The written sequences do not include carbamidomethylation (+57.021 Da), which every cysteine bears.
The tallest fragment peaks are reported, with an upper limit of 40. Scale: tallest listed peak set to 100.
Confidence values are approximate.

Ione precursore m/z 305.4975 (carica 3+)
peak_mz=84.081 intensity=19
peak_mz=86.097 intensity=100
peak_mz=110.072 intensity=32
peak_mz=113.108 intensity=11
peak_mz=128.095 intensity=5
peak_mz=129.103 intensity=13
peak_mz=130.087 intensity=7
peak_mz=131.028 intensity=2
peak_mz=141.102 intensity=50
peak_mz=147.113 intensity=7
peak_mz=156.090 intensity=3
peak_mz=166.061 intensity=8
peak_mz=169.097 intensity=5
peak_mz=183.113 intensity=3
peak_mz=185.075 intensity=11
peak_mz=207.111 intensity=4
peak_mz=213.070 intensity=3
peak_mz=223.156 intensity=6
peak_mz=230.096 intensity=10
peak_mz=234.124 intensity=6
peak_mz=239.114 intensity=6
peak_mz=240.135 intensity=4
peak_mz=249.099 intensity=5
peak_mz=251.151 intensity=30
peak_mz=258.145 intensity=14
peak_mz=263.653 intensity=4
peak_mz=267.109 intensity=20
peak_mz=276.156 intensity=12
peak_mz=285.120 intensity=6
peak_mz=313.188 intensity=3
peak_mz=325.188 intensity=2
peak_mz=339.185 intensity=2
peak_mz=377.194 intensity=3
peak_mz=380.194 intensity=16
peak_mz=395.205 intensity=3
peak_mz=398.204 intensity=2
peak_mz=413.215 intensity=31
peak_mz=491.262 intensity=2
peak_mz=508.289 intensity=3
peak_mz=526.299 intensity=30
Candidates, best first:
1. [Acetyl]-IAKM[Oxidation]HEK, 99%
Chemical formula: C39H67N11O12S
Mass error: +1.7 ppm
Explained intensity: 57%
Bonds covered: 4 of 6
Observed mass: 913.471 Da
Peak annotations:
peak_mz=84.081 intensity=19 ann=imm K-NH3
peak_mz=86.097 intensity=100 ann=imm L/I
peak_mz=110.072 intensity=32 ann=imm H
peak_mz=113.108 intensity=11 ann=?
peak_mz=128.095 intensity=5 ann=?
peak_mz=129.103 intensity=13 ann=y1-H2O
peak_mz=130.087 intensity=7 ann=y1-NH3
peak_mz=131.028 intensity=2 ann=?
peak_mz=141.102 intensity=50 ann=?
peak_mz=147.113 intensity=7 ann=y1
peak_mz=156.090 intensity=3 ann=?
peak_mz=166.061 intensity=8 ann=?
peak_mz=169.097 intensity=5 ann=?
peak_mz=183.113 intensity=3 ann=?
peak_mz=185.075 intensity=11 ann=?
peak_mz=207.111 intensity=4 ann=y3++
peak_mz=213.070 intensity=3 ann=?
peak_mz=223.156 intensity=6 ann=?
peak_mz=230.096 intensity=10 ann=?
peak_mz=234.124 intensity=6 ann=?
peak_mz=239.114 intensity=6 ann=HE-CO internal
peak_mz=240.135 intensity=4 ann=?
peak_mz=249.099 intensity=5 ann=HE-H2O internal
peak_mz=251.151 intensity=30 ann=?
peak_mz=258.145 intensity=14 ann=y2-H2O
peak_mz=263.653 intensity=4 ann=?
peak_mz=267.109 intensity=20 ann=HE internal
peak_mz=276.156 intensity=12 ann=y2
peak_mz=285.120 intensity=6 ann=?
peak_mz=313.188 intensity=3 ann=?
peak_mz=325.188 intensity=2 ann=?
peak_mz=339.185 intensity=2 ann=?
peak_mz=377.194 intensity=3 ann=?
peak_mz=380.194 intensity=16 ann=y6++
peak_mz=395.205 intensity=3 ann=y3-H2O
peak_mz=398.204 intensity=2 ann=?
peak_mz=413.215 intensity=31 ann=y3
peak_mz=491.262 intensity=2 ann=?
peak_mz=508.289 intensity=3 ann=?
peak_mz=526.299 intensity=30 ann=?

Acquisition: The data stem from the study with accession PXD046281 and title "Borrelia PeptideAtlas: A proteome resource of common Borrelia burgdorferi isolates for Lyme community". The material is from Borreliella burgdorferi. Sample details: run type: fraction series; strain: B31-5A4; extract: total proteome, high pH reversed-phase fractionation; fraction: fraction 14.